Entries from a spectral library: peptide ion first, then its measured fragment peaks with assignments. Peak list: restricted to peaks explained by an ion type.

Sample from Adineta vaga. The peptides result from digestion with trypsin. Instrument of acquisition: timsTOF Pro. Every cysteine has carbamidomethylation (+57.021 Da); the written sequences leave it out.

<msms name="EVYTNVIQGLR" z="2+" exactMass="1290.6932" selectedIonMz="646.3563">
<m_z>229.1180 263.1386 345.2229 361.1528 379.1631 456.2607 473.2826 475.2200 493.2289 523.2968 532.2947 586.3682 589.2601 685.4344 688.3309 706.3392 799.4766 883.4958 900.5255 1063.5868</m_z>
<rel_int>8 6 24 12 9 7 32 9 9 6 8 100 8 60 10 11 92 11 69 50</rel_int>
<ion>"b(2)" "internal-VY" "y(3)" "internal-YTN-18" "internal-YTN" "y(4)-17" "y(4)" "b(4)-18" "b(4)" "y(9)-18^2" "y(9)^2" "y(5)" "b(5)-18" "y(6)" "b(6)-18" "b(6)" "y(7)" "y(8)-17" "y(8)" "y(9)"</ion>
</msms>
Estimated confidence: 0.99

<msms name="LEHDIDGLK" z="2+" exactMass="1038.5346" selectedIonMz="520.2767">
<m_z>249.0979 253.0932 267.1110 317.2180 362.1832 364.1257 380.1960 382.1380 399.2130 401.1694 432.2467 454.7313 463.7314 477.2118 481.2070 495.2200 545.3314 660.3570 705.3265 723.3309 752.3625 762.3391 779.4097 780.3515 797.4167 865.4373 893.4403 908.4460 926.4631</m_z>
<rel_int>8 10 10 34 11 19 27 8 71 7 26 30 14 8 26 46 32 100 7 22 11 9 9 49 88 12 18 10 13</rel_int>
<ion>"internal-EH-18" "internal-HD" "internal-EH" "y(3)" "b(3)-18" "internal-EHD-18" "b(3)" "internal-EHD" "y(7)^2" "internal-DIDG" "y(4)" "y(8)-18^2" "y(8)^2" "b(4)-18" "internal-HDID" "b(4)" "y(5)" "y(6)" "b(6)-18" "b(6)" "a(7)" "b(7)-18" "y(7)-18" "b(7)" "y(7)" "a(8)" "b(8)" "y(8)-18" "y(8)"</ion>
</msms>
Estimated confidence: 0.99

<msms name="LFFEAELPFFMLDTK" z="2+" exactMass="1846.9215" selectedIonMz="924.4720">
<m_z>233.1631 248.1610 261.1591 277.1187 295.1442 314.1718 348.1576 363.1891 392.1962 408.2286 424.1881 443.2154 476.2731 477.2015 495.2257 509.2761 523.2386 537.2747 580.3177 590.2782 590.3040 607.3148 608.3093 636.3223 709.3592 719.3461 737.3529 751.3487 754.3795 794.3895 822.4399 850.4388 901.4450 998.4999 1111.5835 1240.6306 1311.6642 1440.7079 1441.7025</m_z>
<rel_int>16 5 9 9 4 5 18 10 5 12 9 4 14 14 10 9 4 22 5 14 4 12 25 4 9 6 42 7 8 4 13 26 5 100 27 14 22 4 4</rel_int>
<ion>"a(2)" "y(2)" "b(2)" "internal-FE" "internal-FF" "internal-AEL" "internal-FEA" "y(3)" "internal-PFF" "b(3)" "internal-FFE" "internal-EAEL" "y(4)" "internal-FEAE" "internal-FFEA" "a(4)" "internal-PFFM" "b(4)" "a(5)" "y(5)-17" "b(5)-18" "y(5)" "b(5)" "internal-PFFML" "a(6)" "b(6)-18" "b(6)" "internal-PFFMLD" "y(6)" "y(13)^2" "a(7)" "b(7)" "y(7)" "y(8)" "y(9)" "y(10)" "y(11)" "y(12)" "y(12) M+1"</ion>
</msms>
Estimated confidence: 0.99

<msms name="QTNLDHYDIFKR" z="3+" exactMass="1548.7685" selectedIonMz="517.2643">
<m_z>253.0951 327.1281 402.8813 421.2293 433.2577 450.2773 485.2067 489.7640 511.2562 538.2685 547.2773 554.2527 594.8187 603.8215 660.8419 678.3931 691.3084 702.3595 711.3594 841.4534 970.3956</m_z>
<rel_int>11 13 21 14 16 13 28 19 20 13 63 41 27 22 17 100 15 22 22 88 10</rel_int>
<ion>"internal-DH" "b(3)-17" "y(9)^3" "y(6)^2" "y(3)-17" "y(3)" "b(8)-18^2" "y(7)^2" "p-18^3" "y(8)-18^2" "y(8)^2" "b(5)-18" "y(9)-18^2" "y(9)^2" "y(10)^2" "y(5)" "b(6)-18" "y(11)-18^2" "y(11)^2" "y(6)" "b(8)-17"</ion>
</msms>
Estimated confidence: 0.99